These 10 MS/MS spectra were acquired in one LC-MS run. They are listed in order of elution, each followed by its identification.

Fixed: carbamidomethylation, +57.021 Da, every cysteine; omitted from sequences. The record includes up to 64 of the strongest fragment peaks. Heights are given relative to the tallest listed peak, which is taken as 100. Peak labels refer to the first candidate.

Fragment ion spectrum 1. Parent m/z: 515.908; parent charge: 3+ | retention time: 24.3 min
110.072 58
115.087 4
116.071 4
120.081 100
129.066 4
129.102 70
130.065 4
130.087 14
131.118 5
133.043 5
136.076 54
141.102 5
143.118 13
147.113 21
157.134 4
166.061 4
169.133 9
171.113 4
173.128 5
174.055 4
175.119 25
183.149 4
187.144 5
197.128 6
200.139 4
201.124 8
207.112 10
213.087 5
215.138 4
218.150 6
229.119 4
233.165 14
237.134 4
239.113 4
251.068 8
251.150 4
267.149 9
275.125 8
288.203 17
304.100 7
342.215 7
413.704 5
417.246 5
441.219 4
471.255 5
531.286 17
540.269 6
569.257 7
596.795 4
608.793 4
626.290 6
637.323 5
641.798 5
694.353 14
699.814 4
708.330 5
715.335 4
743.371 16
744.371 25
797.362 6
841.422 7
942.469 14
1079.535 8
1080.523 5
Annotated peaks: 147.11 = y_1 | 218.15 = y_2 | 569.26 = y_9^2 | 626.29 = y_10^2 | 699.81 = y_11^2 | 129.10 = y_1-18 | 130.09 = y_1-17 | 200.14 = y_2-18 | 201.12 = y_2-17 | 267.15 = a_2 | 110.07 = imm. H | 120.08 = imm. F | 136.08 = imm. Y
Match: FFNHEM[Oxidation]TLEYAK
Probability correct: 90%

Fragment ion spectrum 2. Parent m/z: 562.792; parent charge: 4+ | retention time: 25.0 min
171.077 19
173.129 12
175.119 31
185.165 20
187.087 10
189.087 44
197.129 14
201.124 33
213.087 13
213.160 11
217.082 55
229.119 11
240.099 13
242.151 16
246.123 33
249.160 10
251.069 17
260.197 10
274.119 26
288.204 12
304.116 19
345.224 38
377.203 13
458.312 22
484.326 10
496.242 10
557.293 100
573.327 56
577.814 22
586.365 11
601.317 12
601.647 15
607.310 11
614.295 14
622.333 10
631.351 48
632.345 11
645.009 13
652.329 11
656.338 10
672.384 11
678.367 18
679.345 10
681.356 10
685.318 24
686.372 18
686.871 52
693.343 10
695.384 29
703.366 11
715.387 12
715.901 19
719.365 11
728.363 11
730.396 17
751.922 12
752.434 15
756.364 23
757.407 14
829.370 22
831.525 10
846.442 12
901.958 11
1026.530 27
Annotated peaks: 260.20 = y_2 | 831.53 = y_7 | 631.35 = y_11^2 | 695.38 = y_12^2 | 751.92 = y_13^2 | 274.12 = b_2 | 686.37 = y_12-18^2 | 686.87 = y_12-17^2 | 246.12 = a_2
Match: SWTDQQLQSDEVSKKDIIK
Probability correct: 90%

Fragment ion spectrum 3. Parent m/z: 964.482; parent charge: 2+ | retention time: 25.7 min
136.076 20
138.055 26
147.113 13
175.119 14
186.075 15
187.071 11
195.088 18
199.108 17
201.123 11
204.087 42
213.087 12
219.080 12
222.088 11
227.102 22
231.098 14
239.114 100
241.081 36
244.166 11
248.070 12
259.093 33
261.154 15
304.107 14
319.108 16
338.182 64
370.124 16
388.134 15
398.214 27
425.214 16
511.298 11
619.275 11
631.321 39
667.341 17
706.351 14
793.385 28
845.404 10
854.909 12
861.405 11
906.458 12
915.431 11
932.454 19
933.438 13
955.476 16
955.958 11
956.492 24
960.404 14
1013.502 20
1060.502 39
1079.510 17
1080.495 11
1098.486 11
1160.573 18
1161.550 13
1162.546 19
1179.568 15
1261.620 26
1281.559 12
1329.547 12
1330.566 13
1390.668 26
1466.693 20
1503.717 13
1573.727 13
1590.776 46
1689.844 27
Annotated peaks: 147.11 = y_1 | 261.15 = y_2 | 398.21 = y_3 | 511.30 = y_4 | 1013.50 = y_9 | 1160.57 = y_10 | 1261.62 = y_11 | 1390.67 = y_12 | 1590.78 = y_14 | 1689.84 = y_15 | 239.11 = b_2 | 338.18 = b_3 | 425.21 = b_4 | 667.34 = b_6 | 955.48 = parent-18^2 | 955.96 = parent-17^2 | 201.12 = internal SL | 213.09 = internal ET-18 | 231.10 = internal ET
Match: THVSLETFSNEATLHNK
Probability correct: 99%

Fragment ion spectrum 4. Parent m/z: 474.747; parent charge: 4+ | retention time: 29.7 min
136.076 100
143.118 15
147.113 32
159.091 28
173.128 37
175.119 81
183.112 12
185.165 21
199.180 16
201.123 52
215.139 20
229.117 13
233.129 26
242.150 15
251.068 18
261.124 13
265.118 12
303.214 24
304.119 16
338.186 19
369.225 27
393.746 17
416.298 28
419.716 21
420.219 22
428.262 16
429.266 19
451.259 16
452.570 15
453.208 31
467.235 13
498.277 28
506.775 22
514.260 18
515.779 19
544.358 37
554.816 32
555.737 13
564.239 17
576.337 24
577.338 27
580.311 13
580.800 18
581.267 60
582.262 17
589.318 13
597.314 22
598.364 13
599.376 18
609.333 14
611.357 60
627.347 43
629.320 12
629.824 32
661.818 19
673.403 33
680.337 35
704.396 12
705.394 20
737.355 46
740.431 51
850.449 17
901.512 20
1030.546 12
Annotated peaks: 175.12 = y_1 | 303.21 = y_2 | 416.30 = y_3 | 544.36 = y_4 | 673.40 = y_5 | 393.75 = y_6^2 | 901.51 = y_7 | 451.26 = y_7^2 | 1030.55 = y_8 | 515.78 = y_8^2 | 597.31 = y_9^2 | 261.12 = b_2 | 506.78 = y_8-18^2 | 233.13 = a_2 | 136.08 = imm. Y | 159.09 = imm. W
Match: PYKQWYEDLEQIKR
Probability correct: 99%

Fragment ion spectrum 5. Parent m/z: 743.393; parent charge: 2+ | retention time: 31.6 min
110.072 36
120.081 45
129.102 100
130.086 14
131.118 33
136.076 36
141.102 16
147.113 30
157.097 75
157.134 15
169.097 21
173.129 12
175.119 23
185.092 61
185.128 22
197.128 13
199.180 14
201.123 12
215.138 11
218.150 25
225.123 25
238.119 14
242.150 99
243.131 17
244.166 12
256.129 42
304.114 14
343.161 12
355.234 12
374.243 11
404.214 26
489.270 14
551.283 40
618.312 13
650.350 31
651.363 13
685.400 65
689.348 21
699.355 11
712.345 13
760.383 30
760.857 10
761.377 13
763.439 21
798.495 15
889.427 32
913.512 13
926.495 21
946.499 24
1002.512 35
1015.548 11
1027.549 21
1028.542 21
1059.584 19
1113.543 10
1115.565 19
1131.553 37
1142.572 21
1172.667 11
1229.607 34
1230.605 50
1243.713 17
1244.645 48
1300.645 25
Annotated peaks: 147.11 = y_1 | 374.24 = y_3 | 489.27 = y_4 | 618.31 = y_5 | 689.35 = y_6 | 760.38 = y_7 | 889.43 = y_8 | 1002.51 = y_9 | 1131.55 = y_10 | 1244.65 = y_11 | 242.15 = b_2 | 355.23 = b_3 | 129.10 = y_1-18 | 130.09 = y_1-17 | 1113.54 = y_10-18 | 225.12 = b_2-17 | 343.16 = internal DQV
Match: LQIELEAAEDQVK
Probability correct: 99%

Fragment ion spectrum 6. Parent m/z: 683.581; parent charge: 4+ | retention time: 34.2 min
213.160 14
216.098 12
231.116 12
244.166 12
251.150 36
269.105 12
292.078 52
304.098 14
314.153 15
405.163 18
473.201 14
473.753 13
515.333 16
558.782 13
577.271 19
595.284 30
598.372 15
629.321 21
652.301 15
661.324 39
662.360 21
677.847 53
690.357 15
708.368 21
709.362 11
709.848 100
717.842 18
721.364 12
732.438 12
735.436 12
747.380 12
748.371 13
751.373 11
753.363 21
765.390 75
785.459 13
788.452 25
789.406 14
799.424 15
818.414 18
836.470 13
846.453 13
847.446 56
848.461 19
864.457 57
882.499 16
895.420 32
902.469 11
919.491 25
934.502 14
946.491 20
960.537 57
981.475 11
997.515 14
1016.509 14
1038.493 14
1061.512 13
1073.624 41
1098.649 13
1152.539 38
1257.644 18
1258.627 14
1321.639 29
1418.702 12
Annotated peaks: 515.33 = y_4 | 662.36 = y_5 | 799.42 = y_6 | 946.49 = y_7 | 473.75 = y_7^2 | 1061.51 = y_8 | 1321.64 = y_10 | 661.32 = y_10^2 | 1418.70 = y_11 | 709.85 = y_11^2 | 753.36 = y_12^2 | 251.15 = b_2 | 595.28 = b_5 | 708.37 = b_6 | 765.39 = b_7 | 864.46 = b_8 | 882.50 = y_7-64 | 997.52 = y_8-64 | 1257.64 = y_10-64 | 629.32 = y_10-64^2 | 677.85 = y_11-64^2 | 721.36 = y_12-64^2 | 577.27 = b_5-18 | 690.36 = b_6-18 | 747.38 = b_7-18 | 748.37 = b_7-17 | 846.45 = b_8-18 | 216.10 = internal NT | 473.20 = internal PPYD
Match: LHENTIGVM[Oxidation]TNSPPYDFHM[Oxidation]LNLR
Probability correct: 99%

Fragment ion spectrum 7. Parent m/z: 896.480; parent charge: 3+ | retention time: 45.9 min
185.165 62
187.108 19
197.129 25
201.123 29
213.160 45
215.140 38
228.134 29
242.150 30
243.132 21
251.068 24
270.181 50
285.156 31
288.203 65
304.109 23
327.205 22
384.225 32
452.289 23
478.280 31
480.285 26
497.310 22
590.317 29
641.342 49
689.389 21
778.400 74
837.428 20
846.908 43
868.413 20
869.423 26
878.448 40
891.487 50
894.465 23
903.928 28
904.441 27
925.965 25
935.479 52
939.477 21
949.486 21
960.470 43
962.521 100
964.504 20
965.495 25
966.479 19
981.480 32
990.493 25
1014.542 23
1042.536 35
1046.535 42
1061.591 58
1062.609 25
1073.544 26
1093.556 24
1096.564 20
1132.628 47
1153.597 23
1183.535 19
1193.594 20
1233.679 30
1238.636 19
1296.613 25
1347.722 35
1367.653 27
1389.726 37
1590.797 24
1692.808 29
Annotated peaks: 478.28 = y_4 | 641.34 = y_5 | 778.40 = y_6 | 891.49 = y_7 | 962.52 = y_8 | 1061.59 = y_9 | 1132.63 = y_10 | 1233.68 = y_11 | 1347.72 = y_12 | 1590.80 = y_14 | 869.42 = y_15^2 | 925.97 = y_16^2 | 1046.54 = y_18^2 | 213.16 = b_2 | 270.18 = b_3 | 497.31 = b_5 | 837.43 = y_15-64^2 | 981.48 = y_17-17^2 | 1014.54 = y_18-64^2 | 480.29 = b_5-17 | 185.17 = a_2 | 228.13 = internal LN | 242.15 = internal LQ | 285.16 = internal GLN | 327.21 = internal LNV | 384.23 = internal VGLN
Match: LVGLNVLQLM[Oxidation]NENTAVALHYGVFR
Probability correct: 99%

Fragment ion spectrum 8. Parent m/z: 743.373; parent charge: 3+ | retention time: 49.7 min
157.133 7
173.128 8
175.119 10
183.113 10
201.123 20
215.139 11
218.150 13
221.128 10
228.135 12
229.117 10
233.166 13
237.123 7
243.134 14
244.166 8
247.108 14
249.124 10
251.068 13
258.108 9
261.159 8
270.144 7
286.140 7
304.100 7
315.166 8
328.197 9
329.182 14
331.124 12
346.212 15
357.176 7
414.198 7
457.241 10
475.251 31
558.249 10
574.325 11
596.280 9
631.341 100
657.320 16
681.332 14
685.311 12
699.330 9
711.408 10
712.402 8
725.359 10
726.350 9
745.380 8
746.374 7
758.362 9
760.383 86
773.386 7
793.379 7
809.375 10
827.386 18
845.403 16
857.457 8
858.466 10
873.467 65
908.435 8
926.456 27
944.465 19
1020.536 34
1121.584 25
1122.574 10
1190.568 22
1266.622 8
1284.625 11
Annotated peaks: 218.15 = y_2 | 346.21 = y_3 | 475.25 = y_4 | 574.33 = y_5 | 631.34 = y_6 | 760.38 = y_7 | 873.47 = y_8 | 1020.54 = y_9 | 1121.58 = y_10 | 228.14 = b_3 | 315.17 = b_4 | 558.25 = b_6 | 657.32 = b_7 | 758.36 = b_8 | 845.40 = b_9 | 944.47 = b_10 | 201.12 = y_2-17 | 328.20 = y_3-18 | 329.18 = y_3-17 | 457.24 = y_4-18 | 827.39 = b_9-18 | 926.46 = b_10-18 | 1190.57 = b_12-18 | 215.14 = internal LE-28 | 221.13 = internal TF-28 | 229.12 = internal VE | 233.17 = internal FL-28 | 243.13 = internal LE | 249.12 = internal TF | 258.11 = internal EQ | 261.16 = internal FL | 286.14 = internal EGV | 331.12 = internal SQD | 357.18 = internal VEQ | 414.20 = internal GVEQ
Match: AGVSQDVTSVYTFLEGVEQAK
Probability correct: 99%

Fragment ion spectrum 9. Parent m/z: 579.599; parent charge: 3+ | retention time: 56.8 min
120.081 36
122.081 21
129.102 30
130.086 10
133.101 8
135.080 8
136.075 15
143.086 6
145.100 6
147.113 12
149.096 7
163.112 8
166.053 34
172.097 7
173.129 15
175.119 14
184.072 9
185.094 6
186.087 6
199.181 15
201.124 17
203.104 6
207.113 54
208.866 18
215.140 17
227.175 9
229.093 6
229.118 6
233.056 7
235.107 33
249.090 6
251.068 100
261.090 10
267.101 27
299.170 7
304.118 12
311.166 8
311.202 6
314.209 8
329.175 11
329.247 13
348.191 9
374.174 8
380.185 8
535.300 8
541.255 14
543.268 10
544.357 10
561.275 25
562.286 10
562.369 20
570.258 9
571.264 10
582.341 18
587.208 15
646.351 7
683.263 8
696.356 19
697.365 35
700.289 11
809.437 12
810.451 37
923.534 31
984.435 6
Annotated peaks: 166.05 = y_1 | 267.10 = y_2 | 380.19 = y_3 | 229.09 = b_2 | 587.21 = b_5 | 700.29 = b_6 | 984.44 = b_9 | 203.10 = y_2-64 | 249.09 = y_2-18 | 683.26 = b_6-17
Match: NNENDIVNAIMELTM[Oxidation]
Probability correct: 90%

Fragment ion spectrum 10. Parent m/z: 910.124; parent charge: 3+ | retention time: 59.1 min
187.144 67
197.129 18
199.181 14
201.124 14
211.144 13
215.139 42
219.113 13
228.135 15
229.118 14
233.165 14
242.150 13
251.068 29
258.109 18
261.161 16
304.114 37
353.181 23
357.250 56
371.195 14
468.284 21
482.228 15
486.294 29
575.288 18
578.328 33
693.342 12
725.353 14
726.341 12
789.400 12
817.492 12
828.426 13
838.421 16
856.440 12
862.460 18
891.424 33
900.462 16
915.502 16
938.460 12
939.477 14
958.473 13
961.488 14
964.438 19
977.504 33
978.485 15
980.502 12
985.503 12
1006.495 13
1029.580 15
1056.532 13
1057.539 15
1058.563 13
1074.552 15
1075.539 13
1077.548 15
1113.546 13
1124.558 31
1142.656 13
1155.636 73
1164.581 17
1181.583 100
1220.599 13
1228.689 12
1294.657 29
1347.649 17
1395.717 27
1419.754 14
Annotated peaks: 357.25 = y_3 | 486.29 = y_4 | 862.46 = y_7 | 977.50 = y_8 | 1124.56 = y_9 | 1181.58 = y_10 | 1294.66 = y_11 | 1395.72 = y_12 | 215.14 = b_2 | 856.44 = b_8 | 1074.55 = b_10 | 468.28 = y_4-18 | 197.13 = b_2-18 | 725.35 = b_7-18 | 726.34 = b_7-17 | 838.42 = b_8-18 | 985.50 = b_9-18 | 1056.53 = b_10-18 | 1057.54 = b_10-17 | 187.14 = a_2 | 201.12 = internal DI-28 | 211.14 = internal PL | 219.11 = internal FA | 228.14 = internal IN | 229.12 = internal DI | 233.17 = internal LF-28 | 261.16 = internal LF
Match: TINGEDILFAMQTLGFDNYVEPLK
Probability correct: 90%

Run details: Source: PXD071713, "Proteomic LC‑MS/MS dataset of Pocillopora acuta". This sample is of Pocillopora acuta origin. Conditions of this sample: material: whole larvae (pool of 10); time: planula larva. Protease for the digest: trypsin. Note that the data were acquired on Q Exactive HF with HCD fragmentation.